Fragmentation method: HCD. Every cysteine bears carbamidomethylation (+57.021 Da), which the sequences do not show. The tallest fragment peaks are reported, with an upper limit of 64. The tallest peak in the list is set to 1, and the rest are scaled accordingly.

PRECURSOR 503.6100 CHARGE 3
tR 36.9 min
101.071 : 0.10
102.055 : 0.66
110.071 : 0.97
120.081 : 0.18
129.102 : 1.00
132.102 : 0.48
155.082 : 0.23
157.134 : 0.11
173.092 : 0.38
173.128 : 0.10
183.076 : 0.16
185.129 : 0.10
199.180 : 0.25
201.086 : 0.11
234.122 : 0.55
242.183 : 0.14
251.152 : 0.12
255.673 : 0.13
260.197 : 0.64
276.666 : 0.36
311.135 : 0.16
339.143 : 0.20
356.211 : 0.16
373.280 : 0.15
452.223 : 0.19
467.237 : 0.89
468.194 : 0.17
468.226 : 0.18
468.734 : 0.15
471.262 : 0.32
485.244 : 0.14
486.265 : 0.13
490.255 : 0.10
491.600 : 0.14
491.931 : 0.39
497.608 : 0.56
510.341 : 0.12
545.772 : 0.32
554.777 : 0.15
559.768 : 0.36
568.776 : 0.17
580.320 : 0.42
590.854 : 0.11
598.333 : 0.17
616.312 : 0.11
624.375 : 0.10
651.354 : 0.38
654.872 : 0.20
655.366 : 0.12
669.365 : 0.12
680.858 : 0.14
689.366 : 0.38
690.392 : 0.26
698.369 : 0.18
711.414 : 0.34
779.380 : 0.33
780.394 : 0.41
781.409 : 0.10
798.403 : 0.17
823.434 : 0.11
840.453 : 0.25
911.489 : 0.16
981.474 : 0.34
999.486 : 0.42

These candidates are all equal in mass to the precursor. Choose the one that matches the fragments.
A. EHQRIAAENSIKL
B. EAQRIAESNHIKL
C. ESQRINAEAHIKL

Answer: B (EAQRIAESNHIKL).

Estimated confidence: 0.99
Assignments:
| m/z | ion |
|---|---|
| 132.102 | y1 |
| 260.197 | y2 |
| 373.280 | y3 |
| 510.341 | y4 |
| 255.673 | y4(2+) |
| 624.375 | y5 |
| 711.414 | y6 |
| 356.211 | y6(2+) |
| 840.453 | y7 |
| 911.489 | y8 |
| 654.872 | y11(2+) |
| 690.392 | y12(2+) |
| 201.086 | b2 |
| 485.244 | b4 |
| 598.333 | b5 |
| 669.365 | b6 |
| 798.403 | b7 |
| 999.486 | b9 |
| 568.776 | b10(2+) |
| 689.366 | b12(2+) |
| 823.434 | y7-NH3 |
| 183.076 | b2-H2O |
| 311.135 | b3-H2O |
| 467.237 | b4-H2O |
| 468.226 | b4-NH3 |
| 234.122 | b4-H2O(2+) |
| 580.320 | b5-H2O |
| 651.354 | b6-H2O |
| 780.394 | b7-H2O |
| 981.474 | b9-H2O |
| 559.768 | b10-H2O(2+) |
| 616.312 | b11-H2O(2+) |
| 680.858 | b12-NH3(2+) |
| 102.055 | a1 |
| 173.092 | a2 |
| 497.608 | p-H2O(3+) |
| 157.134 | int. IA-CO |
| 185.129 | int. IA |
| 251.152 | int. HI |
| 339.143 | int. SNH |
| 452.223 | int. SNHI |
| 101.071 | Q immonium |
| 110.071 | H immonium |